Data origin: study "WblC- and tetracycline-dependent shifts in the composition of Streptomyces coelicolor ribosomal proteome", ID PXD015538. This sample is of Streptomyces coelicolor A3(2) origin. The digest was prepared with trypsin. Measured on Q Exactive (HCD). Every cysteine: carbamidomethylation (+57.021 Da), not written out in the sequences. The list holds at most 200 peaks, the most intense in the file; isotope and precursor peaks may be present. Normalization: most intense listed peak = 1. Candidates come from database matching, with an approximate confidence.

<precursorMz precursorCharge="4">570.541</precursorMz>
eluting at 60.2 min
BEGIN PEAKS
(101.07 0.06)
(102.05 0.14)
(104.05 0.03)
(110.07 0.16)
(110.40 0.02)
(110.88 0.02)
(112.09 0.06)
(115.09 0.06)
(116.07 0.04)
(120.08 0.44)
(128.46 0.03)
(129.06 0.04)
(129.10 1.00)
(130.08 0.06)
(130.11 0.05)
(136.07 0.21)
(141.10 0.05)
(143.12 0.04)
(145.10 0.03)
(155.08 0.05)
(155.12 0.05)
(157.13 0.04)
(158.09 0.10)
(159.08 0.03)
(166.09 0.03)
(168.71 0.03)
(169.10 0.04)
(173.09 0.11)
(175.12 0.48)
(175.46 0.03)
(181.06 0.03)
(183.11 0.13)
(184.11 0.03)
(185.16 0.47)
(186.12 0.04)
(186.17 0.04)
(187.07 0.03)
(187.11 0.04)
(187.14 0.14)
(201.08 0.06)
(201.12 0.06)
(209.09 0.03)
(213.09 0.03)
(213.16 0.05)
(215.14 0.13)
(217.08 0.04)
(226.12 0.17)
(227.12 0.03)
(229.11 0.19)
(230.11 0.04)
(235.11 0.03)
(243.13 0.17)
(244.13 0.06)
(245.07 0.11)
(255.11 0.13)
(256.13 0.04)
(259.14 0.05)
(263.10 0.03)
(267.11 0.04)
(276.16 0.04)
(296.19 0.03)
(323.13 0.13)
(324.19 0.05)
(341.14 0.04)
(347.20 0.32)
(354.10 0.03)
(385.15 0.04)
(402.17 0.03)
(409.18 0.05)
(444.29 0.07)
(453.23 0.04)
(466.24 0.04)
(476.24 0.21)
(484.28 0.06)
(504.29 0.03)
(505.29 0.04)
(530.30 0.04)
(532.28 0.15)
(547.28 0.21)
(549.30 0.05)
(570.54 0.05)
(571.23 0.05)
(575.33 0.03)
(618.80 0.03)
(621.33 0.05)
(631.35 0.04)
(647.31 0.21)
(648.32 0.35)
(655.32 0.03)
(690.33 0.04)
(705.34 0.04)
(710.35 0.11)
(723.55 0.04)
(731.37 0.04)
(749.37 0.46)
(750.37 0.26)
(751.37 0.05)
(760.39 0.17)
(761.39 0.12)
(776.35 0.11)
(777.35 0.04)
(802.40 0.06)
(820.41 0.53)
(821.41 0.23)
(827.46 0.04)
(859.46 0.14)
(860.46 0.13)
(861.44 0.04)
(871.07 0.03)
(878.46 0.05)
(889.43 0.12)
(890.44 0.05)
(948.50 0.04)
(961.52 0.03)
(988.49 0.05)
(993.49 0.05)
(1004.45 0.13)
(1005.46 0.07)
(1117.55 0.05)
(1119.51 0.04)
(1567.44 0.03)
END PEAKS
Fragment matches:
175.12 → y1 +R
276.16 → y2 +T
347.20 → y3 +A
476.24 → y4 +E
547.28 → y5 +A
648.32 → y6 +T
749.37 → y7 +T
820.41 → y8 +A
948.50 → y9 +K
213.16 → b2 +VI
484.28 → b4 +DR
631.35 → b5 +F
859.46 → b7 +LD
988.49 → b8 +E
158.09 → y1-NH3
259.14 → y2-NH3
230.11 → y4-NH3²⁺
731.37 → y7-H2O
802.40 → y8-H2O
466.24 → y9-NH3²⁺
889.43 → y16-H2O²⁺
993.49 → b18-H2O²⁺
185.16 → a2
145.10 → internal AT-CO
155.08 → internal AT-H2O
173.09 → internal AT
201.08 → internal AE
201.12 → internal ID-CO
215.14 → internal EL-CO
217.08 → internal DE-CO
229.11 → internal ID
243.13 → internal EL
244.13 → internal DK
245.07 → internal DE
532.28 → internal IDRF
102.05 → imm E
112.09 → imm R-NH3
120.08 → imm F
186.17 → a2 iso1
750.37 → y7 iso1
751.37 → y7 iso2
821.41 → y8 iso1
860.46 → b7 iso1
First choice: VIDRFLDELDDKATTAEATR
Confidence: very high, 99%
Chemical formula: C97H159N27O36
Cleavages seen: 14 of 19
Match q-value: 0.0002
Neutral mass: 2278.135 Da